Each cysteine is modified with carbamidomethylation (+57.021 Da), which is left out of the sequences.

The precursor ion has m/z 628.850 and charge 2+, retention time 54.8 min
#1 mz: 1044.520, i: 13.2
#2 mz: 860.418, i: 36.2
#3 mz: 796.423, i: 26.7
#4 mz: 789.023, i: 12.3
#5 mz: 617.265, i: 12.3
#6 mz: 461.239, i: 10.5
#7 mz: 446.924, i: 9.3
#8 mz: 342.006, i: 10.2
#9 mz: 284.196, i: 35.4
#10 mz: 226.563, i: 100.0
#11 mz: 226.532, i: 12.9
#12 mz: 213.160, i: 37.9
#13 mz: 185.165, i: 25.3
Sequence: VIAIPSVM(ox)GEPK
Probability correct: 0.90
Close rivals: none
Theoretical neutral mass: 1255.6846 Da; Intensity explained: 51%; Source protein: Succinyl-diaminopimelate desuccinylase (SAMN02745226_01024, A0A1M7SL52); Position in protein: 25-36
Annotation:
  185.165 a2+
  213.160 b2+
  284.196 b3+
  796.423 y8-CH4SO+
  860.418 y8+
  1044.520 y10+

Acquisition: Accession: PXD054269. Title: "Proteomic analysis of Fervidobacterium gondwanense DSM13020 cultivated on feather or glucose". Organism: Fervidobacterium gondwanense DSM 13020. Experimental condition: strain: DSM 13020; genome: CP126501. Digestion: trypsin. MS instrument: Orbitrap Exploris 480.